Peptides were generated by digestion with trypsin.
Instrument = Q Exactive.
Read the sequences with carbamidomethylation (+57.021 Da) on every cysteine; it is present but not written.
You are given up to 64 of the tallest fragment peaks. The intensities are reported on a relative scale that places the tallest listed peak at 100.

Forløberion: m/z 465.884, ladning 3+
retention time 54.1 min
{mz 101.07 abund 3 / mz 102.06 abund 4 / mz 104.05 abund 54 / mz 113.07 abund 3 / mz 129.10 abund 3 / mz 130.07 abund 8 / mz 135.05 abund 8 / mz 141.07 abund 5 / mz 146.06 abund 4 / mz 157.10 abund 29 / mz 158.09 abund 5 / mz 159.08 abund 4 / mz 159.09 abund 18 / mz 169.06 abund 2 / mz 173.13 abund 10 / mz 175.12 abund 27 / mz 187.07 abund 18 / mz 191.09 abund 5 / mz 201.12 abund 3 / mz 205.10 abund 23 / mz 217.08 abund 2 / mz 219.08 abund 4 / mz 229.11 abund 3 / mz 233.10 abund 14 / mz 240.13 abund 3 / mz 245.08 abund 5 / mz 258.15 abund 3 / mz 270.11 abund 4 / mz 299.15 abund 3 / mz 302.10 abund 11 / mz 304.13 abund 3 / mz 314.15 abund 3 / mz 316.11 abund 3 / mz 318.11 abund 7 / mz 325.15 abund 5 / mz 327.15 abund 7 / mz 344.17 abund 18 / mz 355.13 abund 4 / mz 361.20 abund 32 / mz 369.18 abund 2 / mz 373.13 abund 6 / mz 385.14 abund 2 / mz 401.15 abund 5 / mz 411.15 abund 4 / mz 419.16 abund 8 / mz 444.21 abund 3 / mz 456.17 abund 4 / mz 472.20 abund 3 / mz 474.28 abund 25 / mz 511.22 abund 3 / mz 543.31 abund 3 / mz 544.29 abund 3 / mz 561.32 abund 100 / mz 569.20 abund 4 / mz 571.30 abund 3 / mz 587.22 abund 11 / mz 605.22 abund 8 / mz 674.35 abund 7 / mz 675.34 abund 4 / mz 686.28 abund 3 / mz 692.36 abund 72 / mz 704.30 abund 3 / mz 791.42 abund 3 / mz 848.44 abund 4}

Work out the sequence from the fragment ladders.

Precursor (3+) at m/z 465.884: neutral mass 1394.630 Da.

y series, read from the C-terminus, beginning at water plus a proton (19.018):
y1 175.12: +156.10 = R
y2 361.20: +186.08 = W
y3 474.28: +113.08 = L/I
y4 561.32: +87.04 = S
y5 692.36: +131.04 = M
y6 791.42: +99.06 = V
y7 848.44: +57.02 = G
MH+ exceeds the last y ion by 547.20, corresponding to a gap (residues unknown)

Start at 1.007 (a proton) and follow the b series from the N-terminus:
b2 233.10: +232.09 = maybe M + T; order not shown
b3 304.13: +71.03 = A
b4 419.16: +115.03 = D
b 605.22: +186.06 = maybe W, or A + D, or E + G; order not shown
b 704.30: +99.08 = V

The complement of y 848.44 lies 129.04 from b 419.16: E

Sequence with mass gaps: <gap 232.09>ADEGVMSLWR. I and L are not distinguished.

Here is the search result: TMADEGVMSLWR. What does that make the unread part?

Gap 232.09 -> TM (232.088)
The whole peptide comes to 1394.632 Da, against 1394.630 measured.

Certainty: almost certain
What each peak is:
mz,ion
561.32,y4
692.36,y5
104.05,immonium M
361.20,y2
157.10,internal-GV
175.12,y1
474.28,y3
205.10,a2
344.17,y2-NH3
159.09,immonium W
187.07,internal-AD
233.10,b2
587.22,b6-H2O
302.10,internal-DEG
173.13,internal-SL-CO
605.22,b6
419.16,b4
318.11,internal-MAD
674.35,y5-H2O
373.13,internal-ADEG
401.15,b4-H2O
191.09,internal-MS-CO
245.08,internal-DE
158.09,y1-NH3
102.06,immonium E
159.08,internal-AD-CO
219.08,internal-MS
848.44,y7
316.11,internal-ADE
544.29,y4-NH3
304.13,b3
201.12,internal-SL
686.28,b7-H2O
791.42,y6
543.31,y4-H2O
129.10,internal-GV-CO
704.30,b7
217.08,internal-DE-CO